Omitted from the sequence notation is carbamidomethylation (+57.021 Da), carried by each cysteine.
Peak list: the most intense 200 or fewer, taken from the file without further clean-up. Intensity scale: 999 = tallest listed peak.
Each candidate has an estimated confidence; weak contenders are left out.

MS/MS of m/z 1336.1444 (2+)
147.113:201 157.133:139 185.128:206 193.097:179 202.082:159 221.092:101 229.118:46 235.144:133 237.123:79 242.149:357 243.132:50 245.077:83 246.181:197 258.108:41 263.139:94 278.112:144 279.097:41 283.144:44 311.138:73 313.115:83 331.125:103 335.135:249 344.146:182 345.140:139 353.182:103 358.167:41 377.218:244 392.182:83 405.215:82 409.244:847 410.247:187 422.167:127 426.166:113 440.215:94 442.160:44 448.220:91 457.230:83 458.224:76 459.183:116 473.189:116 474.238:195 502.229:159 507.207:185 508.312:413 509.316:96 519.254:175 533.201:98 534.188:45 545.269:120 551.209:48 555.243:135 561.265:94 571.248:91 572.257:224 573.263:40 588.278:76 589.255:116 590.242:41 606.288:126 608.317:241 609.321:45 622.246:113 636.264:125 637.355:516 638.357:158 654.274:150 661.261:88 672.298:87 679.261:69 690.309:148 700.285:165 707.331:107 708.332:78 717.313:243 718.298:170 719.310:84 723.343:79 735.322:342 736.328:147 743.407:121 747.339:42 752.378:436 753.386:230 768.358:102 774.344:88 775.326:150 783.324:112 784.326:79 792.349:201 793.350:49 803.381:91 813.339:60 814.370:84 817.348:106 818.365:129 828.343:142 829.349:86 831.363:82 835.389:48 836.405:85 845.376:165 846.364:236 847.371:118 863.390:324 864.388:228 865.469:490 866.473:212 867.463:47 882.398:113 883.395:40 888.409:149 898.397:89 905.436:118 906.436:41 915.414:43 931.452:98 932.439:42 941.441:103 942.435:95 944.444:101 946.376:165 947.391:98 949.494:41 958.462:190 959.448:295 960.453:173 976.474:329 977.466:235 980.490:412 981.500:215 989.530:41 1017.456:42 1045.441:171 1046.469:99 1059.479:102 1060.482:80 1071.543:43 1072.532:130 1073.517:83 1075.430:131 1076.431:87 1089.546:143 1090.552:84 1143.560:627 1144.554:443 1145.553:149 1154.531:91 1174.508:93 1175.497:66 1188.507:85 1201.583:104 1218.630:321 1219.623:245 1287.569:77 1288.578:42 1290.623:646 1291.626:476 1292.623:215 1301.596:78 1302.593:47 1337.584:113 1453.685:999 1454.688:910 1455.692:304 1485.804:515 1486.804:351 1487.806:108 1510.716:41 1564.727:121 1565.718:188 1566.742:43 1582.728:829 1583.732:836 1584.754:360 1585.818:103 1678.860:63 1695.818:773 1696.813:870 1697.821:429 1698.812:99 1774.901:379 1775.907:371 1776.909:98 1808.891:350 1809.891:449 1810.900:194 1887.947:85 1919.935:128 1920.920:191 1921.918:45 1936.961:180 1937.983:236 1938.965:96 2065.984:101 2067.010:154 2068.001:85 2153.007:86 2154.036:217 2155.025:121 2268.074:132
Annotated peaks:
m/z 147.113: y1 +K
m/z 246.181: y2 +V
m/z 409.244: y3 +Y
m/z 508.312: y4 +V
m/z 637.355: y5 +E
m/z 752.378: y6 +D
m/z 865.469: y7 +L
m/z 980.490: y8 +D
m/z 1143.560: y9 +Y
m/z 1290.623: y10 +F
m/z 1453.685: y11 +Y
m/z 1582.728: y12 +E
m/z 1695.818: y13 +L
m/z 1808.891: y14 +L
m/z 1936.961: y15 +Q
m/z 2065.984: y16 +E
m/z 2153.007: y17 +S
m/z 185.128: b2 +AL
m/z 242.149: b3 +G
m/z 405.215: b4 +Y
m/z 519.254: b5 +N
m/z 606.288: b6 +S
m/z 735.322: b7 +E
m/z 863.390: b8 +Q
m/z 976.474: b9 +L
m/z 1089.546: b10 +L
m/z 1564.727: y12-H2O
m/z 1565.718: y12-NH3
m/z 502.229: b5-NH3
m/z 588.278: b6-H2O
m/z 589.255: b6-NH3
m/z 717.313: b7-H2O
m/z 718.298: b7-NH3
m/z 845.376: b8-H2O
m/z 846.364: b8-NH3
m/z 958.462: b9-H2O
m/z 959.448: b9-NH3
m/z 1071.543: b10-H2O
m/z 1072.532: b10-NH3
m/z 1201.583: b11-NH3
m/z 1510.716: b13-H2O
m/z 157.133: a2
m/z 377.218: a4
m/z 707.331: a7
m/z 835.389: a8
m/z 193.097: internal GY-CO
m/z 202.082: internal NS
m/z 221.092: internal GY
m/z 229.118: internal DL
m/z 235.144: internal VY-CO
m/z 243.132: internal LE
m/z 245.077: internal DE
m/z 258.108: internal EQ
m/z 263.139: internal VY
m/z 278.112: internal YN
m/z 279.097: internal YD
m/z 283.144: internal YF-CO
m/z 311.138: internal YF
m/z 313.115: internal NSE-H2O
m/z 331.125: internal NSE
m/z 335.135: internal GYN
m/z 344.146: internal DLD
m/z 345.140: internal SEQ
m/z 392.182: internal YDL
m/z 422.167: internal GYNS
m/z 426.166: internal FYD
m/z 448.220: internal LGYN
m/z 457.230: internal LDEV
m/z 458.224: internal SEQL
m/z 459.183: internal NSEQ
m/z 473.189: internal DLDE
m/z 507.207: internal YDLD
m/z 410.247: y3 isotope
m/z 509.316: y4 isotope
m/z 638.357: y5 isotope
m/z 708.332: a7 isotope
m/z 736.328: b7 isotope
m/z 753.386: y6 isotope
m/z 847.371: b8-NH3 isotope
m/z 864.388: b8 isotope
m/z 866.473: y7 isotope
m/z 960.453: b9-NH3 isotope
m/z 981.500: y8 isotope
m/z 1090.552: b10 isotope
m/z 1144.554: y9 isotope
m/z 1145.553: y9 2nd isotope
m/z 1291.626: y10 isotope
m/z 1292.623: y10 2nd isotope
m/z 1454.688: y11 isotope
m/z 1455.692: y11 2nd isotope
m/z 1583.732: y12 isotope
m/z 1696.813: y13 isotope
m/z 1697.821: y13 2nd isotope
m/z 1698.812: y13 3rd isotope
m/z 1809.891: y14 isotope
m/z 1810.900: y14 2nd isotope
Proposed peptide: ALGYNSEQLLEYFYDLDEVYVK (99%)
Formula: C125H179N25O40
Calculated mass: 2670.2741 Da
Intensity explained: 65%
Bond coverage: 20 of 21
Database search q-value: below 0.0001
Precursor neutral mass: 2670.274 Da

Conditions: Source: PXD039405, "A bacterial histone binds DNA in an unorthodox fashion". The sample: organism: Bdellovibrio bacteriovorus; material: cells; extract: whole cell extract; method: Q Exactive, HCD, 120 min gradient. Protease for the digest: trypsin. MS/MS fragmentation: HCD.